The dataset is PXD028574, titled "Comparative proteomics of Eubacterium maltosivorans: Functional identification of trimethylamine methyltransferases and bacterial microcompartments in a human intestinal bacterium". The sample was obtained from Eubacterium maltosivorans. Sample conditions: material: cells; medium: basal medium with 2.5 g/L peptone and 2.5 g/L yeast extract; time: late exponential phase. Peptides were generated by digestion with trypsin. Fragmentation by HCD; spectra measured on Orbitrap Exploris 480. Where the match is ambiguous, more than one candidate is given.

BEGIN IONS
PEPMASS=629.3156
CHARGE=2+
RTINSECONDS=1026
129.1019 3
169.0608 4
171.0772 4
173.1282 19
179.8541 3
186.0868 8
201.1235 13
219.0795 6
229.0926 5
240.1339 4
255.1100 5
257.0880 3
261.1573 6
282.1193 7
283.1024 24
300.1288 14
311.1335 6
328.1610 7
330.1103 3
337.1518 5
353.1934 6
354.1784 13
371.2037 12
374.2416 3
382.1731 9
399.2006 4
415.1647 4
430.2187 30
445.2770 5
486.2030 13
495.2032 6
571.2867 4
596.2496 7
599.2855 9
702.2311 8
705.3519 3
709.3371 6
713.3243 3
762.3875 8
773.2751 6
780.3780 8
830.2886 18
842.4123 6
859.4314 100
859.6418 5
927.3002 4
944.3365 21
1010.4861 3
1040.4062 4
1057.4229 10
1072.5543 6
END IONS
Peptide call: ANGGVPGMEAINK
Est. probability: 99%
Elemental formula: C52H88N16O18S
Precursor mass error: -1.3 ppm
Bonds covered: 8 of 12
From protein: Phosphoserine aminotransferase (serC, A0A4P9CB50)
Protein positions: 258-270
Protein's organism: Eubacterium maltosivorans
Observed mass: 1256.617 Da
Residues the ladder does not order: A1-N2, M8-E9, N12-K13
What each peak is: 261.1573 = y2; 374.2416 = y3; 445.2770 = y4; 705.3519 = y6; 762.3875 = y7; 859.4314 = y8; 430.2187 = y8++; 1072.5543 = y11; 186.0868 = b2; 300.1288 = b4; 399.2006 = b5; 129.1019 = y1-H2O; 842.4123 = y8-NH3; 169.0608 = b2-NH3; 282.1193 = b4-H2O; 283.1024 = b4-NH3; 382.1731 = b5-NH3; 371.2037 = a5; 229.0926 = internal NGG; 328.1610 = internal NGGV; 415.1647 = internal PGME; 486.2030 = internal PGMEA; 599.2855 = internal PGMEAI